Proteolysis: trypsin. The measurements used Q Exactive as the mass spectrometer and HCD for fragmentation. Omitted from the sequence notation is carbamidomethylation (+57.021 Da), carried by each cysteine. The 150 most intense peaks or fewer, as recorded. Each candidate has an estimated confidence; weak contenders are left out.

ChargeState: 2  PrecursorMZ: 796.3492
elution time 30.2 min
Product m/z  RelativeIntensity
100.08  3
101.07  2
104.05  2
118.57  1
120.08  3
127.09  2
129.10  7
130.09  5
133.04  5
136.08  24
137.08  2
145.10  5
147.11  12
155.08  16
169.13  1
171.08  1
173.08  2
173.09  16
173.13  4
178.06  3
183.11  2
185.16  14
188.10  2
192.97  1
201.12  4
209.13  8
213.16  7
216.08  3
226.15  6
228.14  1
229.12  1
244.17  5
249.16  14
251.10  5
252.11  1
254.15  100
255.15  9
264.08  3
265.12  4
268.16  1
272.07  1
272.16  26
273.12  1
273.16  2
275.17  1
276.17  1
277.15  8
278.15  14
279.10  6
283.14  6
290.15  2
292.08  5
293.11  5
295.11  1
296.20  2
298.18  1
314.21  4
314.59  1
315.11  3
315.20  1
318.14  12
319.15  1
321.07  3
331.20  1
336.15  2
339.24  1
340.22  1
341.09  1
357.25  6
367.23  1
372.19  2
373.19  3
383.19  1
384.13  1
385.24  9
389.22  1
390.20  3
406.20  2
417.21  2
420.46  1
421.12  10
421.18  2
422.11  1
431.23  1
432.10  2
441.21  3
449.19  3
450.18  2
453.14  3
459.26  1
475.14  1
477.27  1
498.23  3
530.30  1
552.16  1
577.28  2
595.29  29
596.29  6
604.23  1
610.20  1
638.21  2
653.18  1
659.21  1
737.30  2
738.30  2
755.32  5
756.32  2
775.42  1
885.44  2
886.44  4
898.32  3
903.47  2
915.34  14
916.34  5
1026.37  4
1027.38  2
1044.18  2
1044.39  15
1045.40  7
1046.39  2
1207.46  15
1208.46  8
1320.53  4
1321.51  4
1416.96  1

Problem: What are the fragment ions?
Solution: 147.11 -> y1+ +K; 278.15 -> y2+ +M; 441.21 -> y3+ +Y; 498.23 -> y4+ +G; 595.29 -> y5+ +P; 755.32 -> y6+ +C; 915.34 -> y7+ +C; 1044.39 -> y8+ +E; 1207.46 -> y9+ +Y; 604.23 -> y9++; 1320.53 -> y10+ +L; 173.09 -> b2+ +AT; 272.16 -> b3+ +V; 385.24 -> b4+ +L; 129.10 -> y1-H2O+; 130.09 -> y1-NH3+; 738.30 -> y6-NH3+; 898.32 -> y7-NH3+; 155.08 -> b2-H2O+; 254.15 -> b3-H2O+; 367.23 -> b4-H2O+; 530.30 -> b5-H2O+; 145.10 -> a2+; 244.17 -> a3+; 357.25 -> a4+; 173.13 -> TV-CO internal; 183.11 -> TV-H2O internal; 185.16 -> VL-CO internal; 201.12 -> TV internal; 213.16 -> VL internal; 249.16 -> LY-CO internal; 265.12 -> YE-CO internal; 277.15 -> LY internal; 293.11 -> YE internal; 295.11 -> YM internal; 296.20 -> TVL-H2O internal; 314.21 -> TVL internal; 315.11 -> CPG internal; 318.14 -> PGY internal; 321.07 -> CC internal; 406.20 -> LYE internal; 449.19 -> PGYM internal; 453.14 -> YEC internal; 475.14 -> CCPG internal; 477.27 -> TVLY internal; 104.05 -> immonium M; 133.04 -> immonium C(cam); 136.08 -> immonium Y; 137.08 -> immonium Y 13C; 255.15 -> b3-H2O+ 13C; 273.16 -> b3+ 13C; 319.15 -> PGY internal 13C; 596.29 -> y5+ 13C; 1045.40 -> y8+ 13C; 1208.46 -> y9+ 13C

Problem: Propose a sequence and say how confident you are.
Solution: ATVLYECCPGYMK
How sure: very high, 99%